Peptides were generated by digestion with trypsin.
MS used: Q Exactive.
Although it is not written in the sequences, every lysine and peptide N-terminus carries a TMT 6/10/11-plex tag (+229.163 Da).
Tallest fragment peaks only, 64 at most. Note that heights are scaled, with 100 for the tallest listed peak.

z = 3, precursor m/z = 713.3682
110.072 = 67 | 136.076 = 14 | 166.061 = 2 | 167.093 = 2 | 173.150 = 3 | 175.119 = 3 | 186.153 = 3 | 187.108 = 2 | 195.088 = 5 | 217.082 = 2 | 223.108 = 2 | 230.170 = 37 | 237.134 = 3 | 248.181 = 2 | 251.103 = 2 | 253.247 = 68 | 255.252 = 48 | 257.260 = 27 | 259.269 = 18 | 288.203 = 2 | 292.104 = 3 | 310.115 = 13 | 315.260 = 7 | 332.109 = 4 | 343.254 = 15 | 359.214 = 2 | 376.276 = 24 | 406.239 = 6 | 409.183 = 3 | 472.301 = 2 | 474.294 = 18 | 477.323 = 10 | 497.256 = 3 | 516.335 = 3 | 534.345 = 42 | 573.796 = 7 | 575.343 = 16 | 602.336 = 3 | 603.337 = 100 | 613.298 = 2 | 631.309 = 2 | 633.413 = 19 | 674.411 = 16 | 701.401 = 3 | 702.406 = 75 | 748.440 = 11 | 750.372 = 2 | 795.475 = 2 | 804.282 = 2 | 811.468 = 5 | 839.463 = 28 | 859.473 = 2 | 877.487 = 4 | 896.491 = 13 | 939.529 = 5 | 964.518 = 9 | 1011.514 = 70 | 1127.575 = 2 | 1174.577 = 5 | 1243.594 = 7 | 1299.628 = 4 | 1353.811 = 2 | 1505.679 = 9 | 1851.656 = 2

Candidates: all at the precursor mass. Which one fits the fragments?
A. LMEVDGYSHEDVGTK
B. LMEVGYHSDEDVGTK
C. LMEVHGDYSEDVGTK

C - LMEVHGDYSEDVGTK. The counts of b and y ions that match are 12 for A, 13 for B and 19 for C.

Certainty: confident
Marked peaks:
m/z 376.276: y1
m/z 477.323: y2
m/z 534.345: y3
m/z 633.413: y4
m/z 748.440: y5
m/z 877.487: y6
m/z 964.518: y7
m/z 1127.575: y8
m/z 1299.628: y10
m/z 343.254: b1
m/z 474.294: b2
m/z 603.337: b3
m/z 702.406: b4
m/z 839.463: b5
m/z 896.491: b6
m/z 1011.514: b7
m/z 1174.577: b8
m/z 631.309: b9++
m/z 1505.679: b11
m/z 516.335: y3-H2O
m/z 859.473: y6-H2O
m/z 613.298: y9-NH3++
m/z 497.256: b7-H2O++
m/z 1243.594: b9-H2O
m/z 315.260: a1
m/z 575.343: a3
m/z 674.411: a4
m/z 811.468: a5
m/z 167.093: internal HG-CO
m/z 195.088: internal HG
m/z 217.082: internal SE
m/z 223.108: internal YS-CO
m/z 237.134: internal VH
m/z 251.103: internal YS
m/z 310.115: internal HGD
m/z 332.109: internal SED
m/z 409.183: internal VHGD
m/z 110.072: imm. H
m/z 136.076: imm. Y
m/z 230.170: cleaved tag